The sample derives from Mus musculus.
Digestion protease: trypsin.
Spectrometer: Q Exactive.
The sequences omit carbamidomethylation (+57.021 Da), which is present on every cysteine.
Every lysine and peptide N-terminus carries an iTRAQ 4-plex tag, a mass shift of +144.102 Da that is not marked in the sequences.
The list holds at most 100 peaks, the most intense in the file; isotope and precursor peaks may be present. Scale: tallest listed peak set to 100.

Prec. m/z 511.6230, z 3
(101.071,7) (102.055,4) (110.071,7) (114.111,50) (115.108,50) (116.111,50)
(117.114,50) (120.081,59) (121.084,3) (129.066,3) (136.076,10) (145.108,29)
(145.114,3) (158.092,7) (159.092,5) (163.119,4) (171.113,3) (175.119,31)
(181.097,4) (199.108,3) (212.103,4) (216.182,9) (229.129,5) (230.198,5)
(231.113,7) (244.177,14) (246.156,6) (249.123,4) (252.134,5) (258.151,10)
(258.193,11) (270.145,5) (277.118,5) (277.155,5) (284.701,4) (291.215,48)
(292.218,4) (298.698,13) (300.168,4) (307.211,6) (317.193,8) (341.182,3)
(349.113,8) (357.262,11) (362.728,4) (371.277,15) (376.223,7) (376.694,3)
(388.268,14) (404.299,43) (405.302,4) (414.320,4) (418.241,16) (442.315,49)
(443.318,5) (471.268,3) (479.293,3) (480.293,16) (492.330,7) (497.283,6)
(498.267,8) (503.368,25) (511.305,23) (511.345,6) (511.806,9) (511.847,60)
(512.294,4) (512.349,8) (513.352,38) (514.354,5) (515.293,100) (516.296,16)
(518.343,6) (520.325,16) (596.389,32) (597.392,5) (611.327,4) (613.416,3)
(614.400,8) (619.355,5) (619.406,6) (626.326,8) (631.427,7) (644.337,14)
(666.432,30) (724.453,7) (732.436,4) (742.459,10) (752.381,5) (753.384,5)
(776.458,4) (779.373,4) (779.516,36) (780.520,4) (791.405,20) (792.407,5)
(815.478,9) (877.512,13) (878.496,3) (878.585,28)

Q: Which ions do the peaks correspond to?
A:
y1 +R: 175.119
y2 +A: 246.156
y3 +A: 317.193
y4 +T: 418.241
y5 +P: 515.293
y5++: 258.151
y6 +E: 644.337
y7 +F: 791.405
b1 +I: 258.193
b2 +L: 371.277
b3 +A: 442.315
b4 +A: 513.352
b5 +T: 614.400
b6 +Q: 742.459
y1-NH3: 158.092
y2-NH3: 229.129
y3-NH3: 300.168
y5-H2O: 497.283
y5-NH3: 498.267
y6-H2O: 626.326
b5-H2O: 596.389
b6-H2O: 724.453
a1: 230.198
a3: 414.320
PT-CO internal: 171.113
PT-H2O internal: 181.097
PT internal: 199.108
FE-CO internal: 249.123
PTA-H2O internal: 252.134
PTA internal: 270.145
FE internal: 277.118
PTAA internal: 341.182
imm(Q): 101.071
imm(E): 102.055
imm(F): 120.081
cleaved tag: 145.108
tag reporter: 114.111
tag reporter: 115.108
tag reporter: 116.111
tag reporter: 117.114
imm(F) iso1: 121.084
b3 iso1: 443.318
b4 iso1: 514.354
y5 iso1: 516.296
b5-H2O iso1: 597.392
y7 iso1: 792.407

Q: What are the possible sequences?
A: ILAATQFEPTAAR (0.99)

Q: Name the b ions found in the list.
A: b1, b2, b3, b4, b5 and b6.

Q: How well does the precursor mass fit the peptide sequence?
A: Taking 511.6233 as the calculated m/z, the error equals -0.6 ppm.